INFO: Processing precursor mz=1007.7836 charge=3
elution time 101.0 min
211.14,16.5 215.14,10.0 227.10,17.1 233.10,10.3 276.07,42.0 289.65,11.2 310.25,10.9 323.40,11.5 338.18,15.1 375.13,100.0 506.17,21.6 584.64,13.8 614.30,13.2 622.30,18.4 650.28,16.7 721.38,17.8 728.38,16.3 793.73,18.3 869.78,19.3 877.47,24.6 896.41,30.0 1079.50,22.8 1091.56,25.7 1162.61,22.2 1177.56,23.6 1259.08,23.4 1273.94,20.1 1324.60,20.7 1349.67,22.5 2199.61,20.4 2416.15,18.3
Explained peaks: 338.18 y2, 622.30 y4, 721.38 y5, 877.47 y7, 1091.56 y9, 1162.61 y10, 276.07 b2, 375.13 b3, 506.17 b4, 233.10 internal-TM
Best hit: C(cam)DVMYGIEDTQDTMSLAVDGVVFHYR, probability 0.90
Backbone bonds with an ion: 9 of 25
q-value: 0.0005
From protein: Versican core protein (Vcan, Q62059)
Protein positions: 130-155
Taxon: Mus musculus
Observed mass: 3020.329 Da
Residues the ladder does not order: C1-D2, Y5-L16, V18-D19, G20-V21, F23-H24, Y25-R26

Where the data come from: Sample source (organism): Mus musculus. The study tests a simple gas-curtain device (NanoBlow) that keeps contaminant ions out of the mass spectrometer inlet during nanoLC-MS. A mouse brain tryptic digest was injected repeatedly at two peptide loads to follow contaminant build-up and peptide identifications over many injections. The sample: material: brain tryptic digest; dose: 100 ng peptide injected. For digestion, trypsin was used. Acquisition: HCD on Q Exactive.